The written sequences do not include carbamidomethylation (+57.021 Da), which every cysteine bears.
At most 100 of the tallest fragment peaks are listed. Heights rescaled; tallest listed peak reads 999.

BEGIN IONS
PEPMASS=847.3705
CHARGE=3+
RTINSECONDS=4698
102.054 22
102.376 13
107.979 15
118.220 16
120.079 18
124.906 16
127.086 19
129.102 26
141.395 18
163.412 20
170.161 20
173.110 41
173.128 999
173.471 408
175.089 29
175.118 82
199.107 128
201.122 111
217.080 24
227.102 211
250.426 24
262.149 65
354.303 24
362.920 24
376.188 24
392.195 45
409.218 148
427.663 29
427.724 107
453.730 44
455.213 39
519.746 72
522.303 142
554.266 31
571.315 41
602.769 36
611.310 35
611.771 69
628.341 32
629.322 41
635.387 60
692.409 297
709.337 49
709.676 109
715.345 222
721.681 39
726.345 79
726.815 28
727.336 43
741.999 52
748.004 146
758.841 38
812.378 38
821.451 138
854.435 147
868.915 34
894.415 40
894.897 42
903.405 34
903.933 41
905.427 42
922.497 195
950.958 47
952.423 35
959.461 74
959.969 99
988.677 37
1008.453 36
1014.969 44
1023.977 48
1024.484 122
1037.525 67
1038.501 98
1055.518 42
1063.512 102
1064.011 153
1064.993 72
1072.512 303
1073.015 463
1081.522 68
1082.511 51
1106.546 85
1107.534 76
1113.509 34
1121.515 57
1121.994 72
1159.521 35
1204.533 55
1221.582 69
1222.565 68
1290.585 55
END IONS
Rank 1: SLPELDRDKS(ph)DS(ph)DTEGLLFSR, favoured; or S(ph)LPELDRDKSDS(ph)DTEGLLFSR, outside chance
Same sequence; the site is what is uncertain.
Source protein: Band 4.1-like protein 1 (EPB41L1, Q9H4G0); Residues: 639-659; Precursor neutral mass: 2539.090 Da
Assignments under the best match: imm(E) 102.054 | imm(F) 120.079 | a2 173.128 | y1 175.118 | b2 201.122 | y2 262.149 | y3-NH3 392.195 | y3 409.218 | internal PELD 455.213 | y4 522.303 | y10++ 602.769 | internal PELDR 611.310 | y5 635.387 | y6 692.409 | internal PELDRD 726.345 | y13-H3PO4++ 758.841 | y7 821.451 | y8 922.497 | y17-H3PO4++ 1008.453 | y9 1037.525 | y10-H3PO4 1106.546 | y10 1204.533 | y11-H3PO4 1221.582

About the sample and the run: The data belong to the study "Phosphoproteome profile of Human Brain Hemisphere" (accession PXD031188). The sample derives from Homo sapiens. The sample: material: brain, frontal cortex; hemisphere: left; extract: TiO2 phosphopeptide enrichment. Digestion enzyme: trypsin. Note that the data were acquired on Orbitrap Fusion with HCD fragmentation.